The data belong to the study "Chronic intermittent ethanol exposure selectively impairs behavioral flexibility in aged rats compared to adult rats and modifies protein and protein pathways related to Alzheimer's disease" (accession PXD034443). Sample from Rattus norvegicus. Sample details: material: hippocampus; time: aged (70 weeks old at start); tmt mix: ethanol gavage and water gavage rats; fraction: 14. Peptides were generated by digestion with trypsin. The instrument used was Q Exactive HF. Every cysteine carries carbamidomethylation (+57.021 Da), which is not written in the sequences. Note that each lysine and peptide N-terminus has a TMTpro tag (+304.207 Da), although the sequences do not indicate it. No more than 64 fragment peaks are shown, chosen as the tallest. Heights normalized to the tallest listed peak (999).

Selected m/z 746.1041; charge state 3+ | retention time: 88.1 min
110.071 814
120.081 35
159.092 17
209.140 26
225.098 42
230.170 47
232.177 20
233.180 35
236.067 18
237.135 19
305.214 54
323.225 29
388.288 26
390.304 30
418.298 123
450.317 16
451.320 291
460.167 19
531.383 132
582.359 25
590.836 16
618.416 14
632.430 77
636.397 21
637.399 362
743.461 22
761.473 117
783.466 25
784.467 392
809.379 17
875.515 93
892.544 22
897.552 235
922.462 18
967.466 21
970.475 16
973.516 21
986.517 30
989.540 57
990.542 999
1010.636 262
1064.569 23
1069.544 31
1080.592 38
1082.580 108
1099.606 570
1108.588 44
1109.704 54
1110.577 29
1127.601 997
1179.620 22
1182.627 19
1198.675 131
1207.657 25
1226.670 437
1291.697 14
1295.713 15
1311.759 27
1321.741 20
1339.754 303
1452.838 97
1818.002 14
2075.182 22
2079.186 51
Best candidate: IITENDHVLLFWK
Reliability: 99%
Not ruled out: -
Chemical formula: C94[13C]14H168N20[15N]4O26
Calculated monoisotopic mass: 2235.2913 Da
Matched intensity: 88%
Cleavages seen: 12 of 12
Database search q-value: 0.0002
Measured neutral mass: 2235.290 Da
Order not shown by the fragments: none
Explained peaks: imm(H) = 110.071, imm(F) = 120.081, imm(W) = 159.092, internal HV-CO = 209.140, internal HV = 237.135, tag ion = 305.214, a1 = 390.304, b1 = 418.298, y1 = 451.320, internal TEND = 460.167, b2 = 531.383, b3 = 632.430, y2 = 637.399, b4-H2O = 743.461, b4 = 761.473, y3 = 784.467, b5 = 875.515, y4 = 897.552, b6-NH3 = 973.516, b6 = 990.542, y5 = 1010.636, a7 = 1099.606, y6 = 1109.704, b7-NH3 = 1110.577, b7 = 1127.601, a8 = 1198.675, b8 = 1226.670, a9 = 1311.759, b9-H2O = 1321.741, b9 = 1339.754, b10 = 1452.838